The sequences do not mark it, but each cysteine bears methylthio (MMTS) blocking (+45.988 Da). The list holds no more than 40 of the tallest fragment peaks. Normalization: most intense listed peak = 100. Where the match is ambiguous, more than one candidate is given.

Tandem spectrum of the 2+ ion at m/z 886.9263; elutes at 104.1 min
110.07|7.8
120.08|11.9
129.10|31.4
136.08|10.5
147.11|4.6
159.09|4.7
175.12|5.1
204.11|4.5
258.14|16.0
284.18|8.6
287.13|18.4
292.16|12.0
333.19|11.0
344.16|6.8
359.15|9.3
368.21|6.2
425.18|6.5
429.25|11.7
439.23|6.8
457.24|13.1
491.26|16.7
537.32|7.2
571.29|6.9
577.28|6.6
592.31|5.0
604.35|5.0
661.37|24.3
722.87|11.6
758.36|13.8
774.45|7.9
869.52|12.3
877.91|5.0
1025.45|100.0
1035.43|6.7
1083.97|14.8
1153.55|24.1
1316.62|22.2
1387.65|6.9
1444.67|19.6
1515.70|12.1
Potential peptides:
1. SGIAGAYKPFNLETCR (fairly confident, 90%)
Modified residues: only the fixed ones
Molecular formula: C77H121N21O23S2
Theoretical neutral mass: 1771.8386 Da
Bonds covered: 7 of 15
Cleavage: one end was not made by the enzyme
Order not fixed by the main ion series: S1-I3, P9-C15
Fragment ions:
ion	m/z
y1	175.12
y8	1025.45
y9	1153.55
y9++	577.28
y10	1316.62
y11	1387.65
y12	1444.67
y13	1515.70
y13++	758.36
b3	258.14
b6	457.24
b6-H2O	439.23
a6	429.25
immonium F	120.08
immonium Y	136.08

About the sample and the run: Source organism: Gallus gallus. Recorded for this sample: strain: specific-pathogen-free White Leghorn; material: spleen; time: 4 days post-infection. Protein digestion was performed with trypsin. Spectrometer: Q Exactive.